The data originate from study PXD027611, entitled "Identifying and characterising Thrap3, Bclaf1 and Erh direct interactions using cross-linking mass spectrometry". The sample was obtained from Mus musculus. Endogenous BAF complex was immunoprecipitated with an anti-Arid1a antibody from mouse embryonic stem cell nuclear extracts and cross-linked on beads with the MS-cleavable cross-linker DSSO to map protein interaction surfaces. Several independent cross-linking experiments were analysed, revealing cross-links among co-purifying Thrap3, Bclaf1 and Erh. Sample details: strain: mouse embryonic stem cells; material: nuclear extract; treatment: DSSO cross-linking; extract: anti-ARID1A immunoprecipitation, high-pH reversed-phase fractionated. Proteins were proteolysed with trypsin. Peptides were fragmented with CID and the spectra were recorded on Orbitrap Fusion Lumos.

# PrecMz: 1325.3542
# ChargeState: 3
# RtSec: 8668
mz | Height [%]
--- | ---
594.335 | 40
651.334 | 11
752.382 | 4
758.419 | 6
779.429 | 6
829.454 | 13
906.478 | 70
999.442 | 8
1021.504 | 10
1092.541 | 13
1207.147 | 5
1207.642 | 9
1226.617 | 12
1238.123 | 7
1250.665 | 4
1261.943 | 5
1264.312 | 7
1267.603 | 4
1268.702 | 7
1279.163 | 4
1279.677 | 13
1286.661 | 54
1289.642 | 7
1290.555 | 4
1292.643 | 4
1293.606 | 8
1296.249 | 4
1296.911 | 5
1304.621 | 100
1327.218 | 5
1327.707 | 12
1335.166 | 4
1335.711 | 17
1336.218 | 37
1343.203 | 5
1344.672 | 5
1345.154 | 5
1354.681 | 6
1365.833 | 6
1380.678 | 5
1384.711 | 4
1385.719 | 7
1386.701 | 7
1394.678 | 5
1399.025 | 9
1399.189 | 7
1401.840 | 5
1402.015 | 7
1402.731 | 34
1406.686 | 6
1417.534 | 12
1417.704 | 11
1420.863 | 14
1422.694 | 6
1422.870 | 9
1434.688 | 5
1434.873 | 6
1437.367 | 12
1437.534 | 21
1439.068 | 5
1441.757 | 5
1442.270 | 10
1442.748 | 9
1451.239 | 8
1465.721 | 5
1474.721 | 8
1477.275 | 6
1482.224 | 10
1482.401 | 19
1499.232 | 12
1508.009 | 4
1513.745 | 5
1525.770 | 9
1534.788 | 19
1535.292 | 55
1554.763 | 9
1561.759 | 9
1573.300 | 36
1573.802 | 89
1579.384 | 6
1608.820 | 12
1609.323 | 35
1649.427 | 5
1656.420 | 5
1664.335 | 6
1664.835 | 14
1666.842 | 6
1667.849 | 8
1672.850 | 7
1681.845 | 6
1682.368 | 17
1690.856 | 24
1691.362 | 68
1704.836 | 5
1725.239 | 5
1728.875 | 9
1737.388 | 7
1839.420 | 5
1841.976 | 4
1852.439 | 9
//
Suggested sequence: ALIGFQQAPFSELPPPIHVLQESGLPDADPSQPPGAPR (strong, 90%)
Modified residues: none
Calculated monoisotopic mass: 3973.0374 Da
Precursor error: +0.8 ppm
Matched intensity: 66%
Cleavages seen: 15 of 37
Source protein: PHD and RING finger domain-containing protein 1 (Phrf1, A6H619)
Order not shown by the fragments: A1-Q6, P9-F10, S11-E12, P15-E22, P26-D27, P30-Q32, P33-R38
Annotation:
594.335 → y6
758.419 → b7
829.454 → b8
906.478 → y9
1021.504 → y10
1092.541 → y11
1207.147 → b22 2+
1207.642 → b22 2+ iso1
1238.123 → y24 2+
1250.665 → b23 2+
1279.163 → b24 2+
1286.661 → y25 2+
1289.642 → b12
1304.621 → y13
1335.711 → b25 2+
1336.218 → b25 2+ iso1
1343.203 → y26 2+
1385.719 → b13-NH3
1402.731 → b13
1417.704 → y14
1441.757 → b27 2+
1442.270 → b27 2+ iso1
1451.239 → y28 2+
1474.721 → y15
1477.275 → b28 2+
1525.770 → b29-H2O 2+
1534.788 → b29 2+
1535.292 → b29 2+ iso1
1561.759 → y16
1573.300 → y30 2+
1573.802 → y30 2+ iso1
1608.820 → y31 2+
1609.323 → y31 2+ iso1
1664.335 → y32-NH3 2+
1664.835 → y32-NH3 2+ iso1
1672.850 → y32 2+
1681.845 → b32-H2O 2+
1690.856 → b32 2+
1691.362 → b32 2+ iso1